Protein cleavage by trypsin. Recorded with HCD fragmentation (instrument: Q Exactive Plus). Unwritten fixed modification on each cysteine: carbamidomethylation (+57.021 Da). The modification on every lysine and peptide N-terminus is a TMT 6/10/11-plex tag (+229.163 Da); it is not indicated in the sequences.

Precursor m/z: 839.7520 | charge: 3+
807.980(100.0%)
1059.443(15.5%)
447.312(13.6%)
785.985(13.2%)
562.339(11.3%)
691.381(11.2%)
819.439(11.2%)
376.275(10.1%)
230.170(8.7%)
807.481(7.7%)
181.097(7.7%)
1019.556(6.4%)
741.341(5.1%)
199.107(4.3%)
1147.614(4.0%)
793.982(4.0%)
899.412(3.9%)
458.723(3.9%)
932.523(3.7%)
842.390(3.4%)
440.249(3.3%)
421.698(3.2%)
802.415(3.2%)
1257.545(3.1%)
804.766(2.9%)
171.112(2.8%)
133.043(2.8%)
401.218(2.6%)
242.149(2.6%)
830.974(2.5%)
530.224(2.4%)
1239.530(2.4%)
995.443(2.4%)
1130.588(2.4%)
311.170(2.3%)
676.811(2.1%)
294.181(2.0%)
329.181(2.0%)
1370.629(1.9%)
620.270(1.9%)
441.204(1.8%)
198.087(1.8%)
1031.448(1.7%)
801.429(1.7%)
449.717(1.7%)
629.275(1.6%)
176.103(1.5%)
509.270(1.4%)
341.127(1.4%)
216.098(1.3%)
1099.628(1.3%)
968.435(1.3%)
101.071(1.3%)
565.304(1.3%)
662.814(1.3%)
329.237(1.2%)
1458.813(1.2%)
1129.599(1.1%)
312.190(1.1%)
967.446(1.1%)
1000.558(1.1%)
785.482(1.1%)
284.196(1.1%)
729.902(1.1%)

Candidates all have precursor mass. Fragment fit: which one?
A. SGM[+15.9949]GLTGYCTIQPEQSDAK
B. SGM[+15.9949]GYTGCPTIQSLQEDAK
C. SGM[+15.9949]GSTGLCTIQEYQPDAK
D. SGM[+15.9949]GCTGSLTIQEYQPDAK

Which one? B, SGM[+15.9949]GYTGCPTIQSLQEDAK. Matched b and y ions: 3 for A, 15 for B, 3 for C and 3 for D.

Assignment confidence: 99%
Peak labels: 101.07 -> immonium Q, 133.04 -> immonium C(cam), 230.17 -> cleaved tag, 294.18 -> internal PTI-H2O, 311.17 -> internal IQS-H2O, 312.19 -> internal PTI, 329.18 -> internal IQS, 376.28 -> y1, 401.22 -> y5-H2O++, 440.25 -> internal PTIQ, 447.31 -> y2, 562.34 -> y3, 565.30 -> y8-H2O++, 691.38 -> y4, 729.90 -> y11++, 741.34 -> b5, 801.43 -> y5-H2O, 802.42 -> y5-NH3, 819.44 -> y5, 842.39 -> b6, 899.41 -> b7, 932.52 -> y6, 995.44 -> b8-CH4SO, 1019.56 -> y7, 1031.45 -> a8, 1059.44 -> b8, 1129.60 -> y8-H2O, 1130.59 -> y8-NH3, 1147.61 -> y8, 1239.53 -> b10-H2O, 1257.55 -> b10, 1370.63 -> b11